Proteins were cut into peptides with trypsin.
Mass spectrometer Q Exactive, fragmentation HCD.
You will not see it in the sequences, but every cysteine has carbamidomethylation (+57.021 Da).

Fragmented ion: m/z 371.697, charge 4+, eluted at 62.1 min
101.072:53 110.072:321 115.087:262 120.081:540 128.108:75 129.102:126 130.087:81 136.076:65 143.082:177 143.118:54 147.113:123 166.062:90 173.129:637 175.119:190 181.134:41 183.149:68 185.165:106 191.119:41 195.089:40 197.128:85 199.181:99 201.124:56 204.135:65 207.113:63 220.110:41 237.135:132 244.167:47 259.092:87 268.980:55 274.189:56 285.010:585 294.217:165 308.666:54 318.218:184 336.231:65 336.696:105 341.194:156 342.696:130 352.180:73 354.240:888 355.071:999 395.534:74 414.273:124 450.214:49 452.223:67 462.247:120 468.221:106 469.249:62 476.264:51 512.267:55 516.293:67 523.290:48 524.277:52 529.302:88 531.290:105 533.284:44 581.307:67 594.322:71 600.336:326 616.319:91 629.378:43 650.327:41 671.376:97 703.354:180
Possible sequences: {"SIVHSSGLSFQHGK": "99%"}
Calculated monoisotopic mass: 1482.7579 Da
Matched intensity: 31%
Bond coverage: 9 of 13
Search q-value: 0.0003
From protein: Lysine-specific demethylase 7A (KDM7A, A0A8V0YJ28)
Location: 820-833
Residues the ladder does not order: S1-I2, H4-S5, S6-L8
Explained peaks: {"147.113": "y1", "204.135": "y2", "341.194": "y3", "469.249": "y4", "616.319": "y5", "308.666": "y5^2", "703.354": "y6", "352.180": "y6^2", "395.534": "y11^3", "201.124": "b2", "524.277": "b5", "129.102": "y1-18", "130.087": "y1-17", "452.223": "y4-17", "650.327": "b7-18", "173.129": "a2", "101.072": "imm(Q)", "110.072": "imm(H)", "120.081": "imm(F)"}